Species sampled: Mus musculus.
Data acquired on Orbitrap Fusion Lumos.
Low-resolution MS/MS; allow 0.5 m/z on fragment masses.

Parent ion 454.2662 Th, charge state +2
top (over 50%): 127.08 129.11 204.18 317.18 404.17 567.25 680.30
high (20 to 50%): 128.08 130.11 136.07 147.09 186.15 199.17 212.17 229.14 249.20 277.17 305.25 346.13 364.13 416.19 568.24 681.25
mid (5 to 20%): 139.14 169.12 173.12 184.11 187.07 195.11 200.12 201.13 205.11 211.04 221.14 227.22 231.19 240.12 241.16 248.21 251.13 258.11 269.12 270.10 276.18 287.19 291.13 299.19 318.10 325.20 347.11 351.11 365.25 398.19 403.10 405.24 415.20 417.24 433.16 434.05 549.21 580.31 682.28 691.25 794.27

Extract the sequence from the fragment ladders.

The precursor m/z of 454.2662 at charge 2+ translates to a neutral mass of 906.518 Da.

y ladder, read from the C-terminal end, beginning with water plus a proton (19.018):
y1 147.09: +128.07 = K/Q
y2 204.18: +57.09 = G
y3 317.18: +113.00 = L/I
y4 404.17: +86.99 = S
y5 567.25: +163.08 = Y
y6 680.30: +113.05 = L/I
Step from the last y ion to MH+: 227.23 = possibly A + R, or K/Q + V, or L/I + N (order not shown)

Result: [gap 227.23]LYSLG(K/Q), incomplete where a mass is shown. Read L as L or I.

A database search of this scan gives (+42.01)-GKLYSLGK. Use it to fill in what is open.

- (+42.01)-GK: calculated 227.127, observed 227.23
Whole peptide: calculated 906.517 Da, measured 906.518.

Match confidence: 0.99
Labelled peaks:
129.11	y1-18
136.07	Y immonium
147.09	y1
186.15	y2-18
204.18	y2
211.04	b2-17
299.19	y3-18
317.18	y3
404.17	y4
405.24	y4 isotope
549.21	y5-18
567.25	y5
568.24	y5 isotope
680.30	y6